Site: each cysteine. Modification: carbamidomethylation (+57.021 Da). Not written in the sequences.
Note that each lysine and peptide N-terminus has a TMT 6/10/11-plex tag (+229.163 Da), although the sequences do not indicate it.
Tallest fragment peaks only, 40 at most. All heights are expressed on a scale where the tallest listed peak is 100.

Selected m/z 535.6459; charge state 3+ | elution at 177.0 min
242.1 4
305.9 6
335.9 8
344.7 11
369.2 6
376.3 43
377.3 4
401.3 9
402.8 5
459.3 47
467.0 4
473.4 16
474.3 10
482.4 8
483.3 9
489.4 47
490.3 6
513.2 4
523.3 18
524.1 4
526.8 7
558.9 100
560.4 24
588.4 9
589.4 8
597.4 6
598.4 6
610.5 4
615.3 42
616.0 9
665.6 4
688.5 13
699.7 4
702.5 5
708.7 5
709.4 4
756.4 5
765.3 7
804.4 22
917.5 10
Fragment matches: 376.3: y1 +K | 489.4: y2 +I | 560.4: y3 +A | 688.5: y4 +Q | 344.7: y4++ | 401.3: y5++ +I | 804.4: b5 | 402.8: b5++ | 917.5: b6 +I | 459.3: b6++ | 523.3: b7++ +Q | 558.9: b8++ +A | 615.3: b9++ +I | 377.3: y1 isotope | 490.3: y2 isotope
Potential peptides:
1. MADAWIQAIK: almost certain, 99%
Mods: only the fixed ones
Formula: C68[13C]8H123N15[15N]2O18S
Explained intensity: 72%
Backbone bonds with an ion: 5 of 9
Taxon: Homo sapiens
Order not shown by the fragments: M1-W5

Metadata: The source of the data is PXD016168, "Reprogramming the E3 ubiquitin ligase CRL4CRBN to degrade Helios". Sampled organism(s): Homo sapiens. The sample: run type: fraction series; strain: Jurkat; material: cells; health: T-cell acute lymphoblastic leukemia cell line; time: 4 hours; tmt channels: vehicle (DMSO) x3, ALV1 1 µM, ALV2 1 µM; fraction: 22. Proteins were digested with trypsin. Data were collected with CID fragmentation on Orbitrap Fusion Lumos. Fragment tolerance: 0.5 m/z.